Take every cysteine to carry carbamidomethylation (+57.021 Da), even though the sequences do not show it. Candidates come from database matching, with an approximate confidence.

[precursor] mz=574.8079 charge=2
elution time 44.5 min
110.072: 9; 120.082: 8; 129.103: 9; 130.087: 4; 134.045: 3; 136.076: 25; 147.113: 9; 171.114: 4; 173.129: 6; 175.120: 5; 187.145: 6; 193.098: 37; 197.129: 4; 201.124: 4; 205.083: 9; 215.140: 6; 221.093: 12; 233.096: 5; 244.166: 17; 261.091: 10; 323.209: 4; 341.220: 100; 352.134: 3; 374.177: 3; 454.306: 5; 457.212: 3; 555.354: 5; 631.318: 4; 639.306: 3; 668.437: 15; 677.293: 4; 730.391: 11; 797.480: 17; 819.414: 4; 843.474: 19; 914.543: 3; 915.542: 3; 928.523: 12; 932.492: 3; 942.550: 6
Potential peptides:
* GYMELTIPPK | 99%
Calculated monoisotopic mass: 1147.5947 Da
Protein's organism: Homo sapiens
Observed mass: 1147.601 Da
Order not fixed by the main ion series: G1-Y2
Peak assignments:
- 341.22: y3+
- 193.10: a2+
- 136.08: imm. Y
- 797.48: y7+
- 244.17: y2+
- 668.44: y6+
- 928.52: y8+
- 221.09: b2+
- 261.09: internal ME
- 147.11: y1+
- 129.10: y1-H2O+
- 187.15: internal LT-CO
- 215.14: internal LT
- 555.35: y5+
- 233.10: internal ME-CO
- 454.31: y4+
- 130.09: y1-NH3+
- 197.13: internal LT-H2O
- 323.21: y3-H2O+
- 677.29: b6-H2O+
- 352.13: b3+
- 374.18: internal MEL

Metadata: organism=Homo sapiens. Fragmentation type: HCD.